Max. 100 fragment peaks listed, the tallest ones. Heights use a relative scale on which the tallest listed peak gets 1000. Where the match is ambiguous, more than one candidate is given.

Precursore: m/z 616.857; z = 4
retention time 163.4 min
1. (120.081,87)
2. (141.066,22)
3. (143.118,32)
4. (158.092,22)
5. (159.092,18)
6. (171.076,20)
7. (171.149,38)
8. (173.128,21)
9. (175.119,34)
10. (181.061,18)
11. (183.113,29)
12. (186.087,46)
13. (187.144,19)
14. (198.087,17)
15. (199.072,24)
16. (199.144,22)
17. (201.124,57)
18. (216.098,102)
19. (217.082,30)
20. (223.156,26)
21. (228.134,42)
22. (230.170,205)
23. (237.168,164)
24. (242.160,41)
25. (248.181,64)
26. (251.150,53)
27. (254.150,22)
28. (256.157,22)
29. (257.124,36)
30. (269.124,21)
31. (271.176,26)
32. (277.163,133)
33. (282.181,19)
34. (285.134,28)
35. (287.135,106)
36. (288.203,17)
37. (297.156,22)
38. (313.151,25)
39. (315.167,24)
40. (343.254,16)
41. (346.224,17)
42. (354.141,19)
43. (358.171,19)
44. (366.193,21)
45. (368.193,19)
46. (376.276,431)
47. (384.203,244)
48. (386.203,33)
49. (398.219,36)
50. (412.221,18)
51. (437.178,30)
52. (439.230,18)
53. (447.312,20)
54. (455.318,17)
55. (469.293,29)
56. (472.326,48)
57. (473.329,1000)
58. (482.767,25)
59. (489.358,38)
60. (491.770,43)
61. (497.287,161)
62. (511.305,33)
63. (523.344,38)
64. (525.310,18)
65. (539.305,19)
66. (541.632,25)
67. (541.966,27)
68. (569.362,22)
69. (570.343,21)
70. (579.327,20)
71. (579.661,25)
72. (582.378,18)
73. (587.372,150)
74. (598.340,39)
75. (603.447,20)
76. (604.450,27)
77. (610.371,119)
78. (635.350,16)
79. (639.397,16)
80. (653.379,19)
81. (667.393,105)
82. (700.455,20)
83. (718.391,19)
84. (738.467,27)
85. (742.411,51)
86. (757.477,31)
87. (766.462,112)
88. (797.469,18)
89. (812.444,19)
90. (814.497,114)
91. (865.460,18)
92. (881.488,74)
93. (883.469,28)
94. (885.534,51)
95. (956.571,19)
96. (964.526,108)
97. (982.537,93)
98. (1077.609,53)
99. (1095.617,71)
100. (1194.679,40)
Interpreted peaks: y1+ = 376.276, y2+ = 473.329, y2++ = 237.168, y3+ = 587.372, y4+ = 700.455, y5+ = 757.477, y6+ = 814.497, y7+ = 885.534, y8+ = 956.571, b3+ = 384.203, b4+ = 497.287, b5+ = 610.371, b6+ = 667.393, b7+ = 766.462, b8+ = 881.488, b9+ = 982.537, b9++ = 491.770, b10+ = 1095.617, b11+ = 1194.679, y2-H2O+ = 455.318, y3-H2O+ = 569.362, y3-NH3+ = 570.343, y6-NH3+ = 797.469, b3-H2O+ = 366.193, b9-H2O+ = 964.526, b9-H2O++ = 482.767, b10-H2O+ = 1077.609, b10-H2O++ = 539.305, a4+ = 469.293, a5+ = 582.378, a6+ = 639.397, a7+ = 738.467, internal-NA-CO = 158.092, internal-VV-CO = 171.149, internal-VT-CO = 173.128, internal-VT-H2O = 183.113, internal-NA = 186.087, internal-TN-H2O = 198.087, internal-DT-H2O = 199.072, internal-VV = 199.144, internal-VT = 201.124, internal-TN = 216.098, internal-DT = 217.082, internal-HL-CO = 223.156, internal-LN = 228.134, internal-HL = 251.150, internal-NAA = 257.124, internal-TNA-H2O = 269.124, internal-FH = 285.134, internal-TNA = 287.135, internal-VTN-H2O = 297.156, internal-VTN = 315.167, internal-TNAA = 358.171, internal-VTNA = 386.203, internal-FHL = 398.219, internal-FHLL = 511.305, imm. F = 120.081, whole tag = 230.170
Proposed peptide: VFHLLGVDTLVVTNAAGGLNPK(tmt)
Estimated confidence: very high, 99%
Other contenders: none
Share of listed intensity explained: 80%
From protein: Purine nucleoside phosphorylase (PNP, P00491)
Location: 102-123
Organism: Homo sapiens
Neutral mass: 2463.399 Da

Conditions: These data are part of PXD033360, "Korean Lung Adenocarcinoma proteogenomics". Source species: Homo sapiens. Sample details: material: lung tissue; clinical group: never-smoker lung adenocarcinoma without EGFR or ALK alteration; extract: tryptic peptides, high-pH reversed-phase fraction, global proteome; fraction: 23. The protein sample was treated with trypsin for digestion. Acquired on Q Exactive with HCD.